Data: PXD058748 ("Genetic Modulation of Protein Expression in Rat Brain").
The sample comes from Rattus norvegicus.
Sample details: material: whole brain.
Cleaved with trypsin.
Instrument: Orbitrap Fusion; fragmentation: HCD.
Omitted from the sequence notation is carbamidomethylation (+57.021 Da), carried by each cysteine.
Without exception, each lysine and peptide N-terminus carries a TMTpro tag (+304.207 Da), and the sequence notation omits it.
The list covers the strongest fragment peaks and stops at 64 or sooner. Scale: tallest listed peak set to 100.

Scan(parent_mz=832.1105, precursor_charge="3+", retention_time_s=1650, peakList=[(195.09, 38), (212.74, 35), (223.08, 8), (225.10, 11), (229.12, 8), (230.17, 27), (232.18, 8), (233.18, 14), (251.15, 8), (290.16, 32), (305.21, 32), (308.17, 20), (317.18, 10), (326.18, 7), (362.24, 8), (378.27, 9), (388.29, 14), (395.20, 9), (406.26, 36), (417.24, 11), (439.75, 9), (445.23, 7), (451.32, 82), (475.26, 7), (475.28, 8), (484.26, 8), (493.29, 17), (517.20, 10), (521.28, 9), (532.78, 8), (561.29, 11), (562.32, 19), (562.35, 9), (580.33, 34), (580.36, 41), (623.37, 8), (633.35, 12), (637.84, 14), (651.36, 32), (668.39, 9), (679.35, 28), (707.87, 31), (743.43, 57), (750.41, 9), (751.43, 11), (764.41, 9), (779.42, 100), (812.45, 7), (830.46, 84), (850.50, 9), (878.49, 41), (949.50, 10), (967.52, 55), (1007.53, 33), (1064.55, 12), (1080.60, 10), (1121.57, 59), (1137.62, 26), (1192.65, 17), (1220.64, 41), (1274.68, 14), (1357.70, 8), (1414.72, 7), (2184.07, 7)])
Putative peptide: TSSAQVEGGVHGLHSYEK
Match confidence: 0.99
PTMs: only the fixed ones | Theoretical neutral mass: 2493.3109 Da | Mass error: -0.5 ppm | Bond coverage: 17 of 17
Labelled peaks: [(779.42, "b(5)"), (830.46, "y(4)"), (451.32, "y(1)"), (1121.57, "b(9)"), (743.43, "y(3)"), (967.52, "y(5)"), (878.49, "b(6)"), (580.36, "y(2)"), (1220.64, "b(10)"), (195.09, "int. HG"), (406.26, "b(1)"), (580.33, "b(3)"), (1007.53, "b(7)"), (651.36, "b(4)"), (305.21, "intact tag"), (707.87, "b(12)++"), (679.35, "b(11)++"), (1137.62, "y(7)"), (308.17, "int. HGL"), (562.32, "b(3)-H2O"), (1192.65, "a(10)"), (493.29, "b(2)"), (637.84, "y(8)++"), (1274.68, "y(8)"), (1064.55, "b(8)"), (633.35, "b(4)-H2O"), (225.10, "int. HS"), (751.43, "a(5)"), (1080.60, "y(6)"), (517.20, "int. HSYE"), (949.50, "y(5)-H2O"), (850.50, "a(6)"), (395.20, "int. GLHS"), (764.41, "b(13)++"), (378.27, "a(1)"), (562.35, "y(2)-H2O"), (484.26, "y(5)++"), (229.12, "int. VE"), (475.28, "b(2)-H2O"), (251.15, "int. LH"), (623.37, "a(4)"), (1357.70, "b(11)"), (1414.72, "b(12)"), (445.23, "int. HGLH"), (812.45, "y(4)-H2O"), (475.26, "y(5)-H2O++")]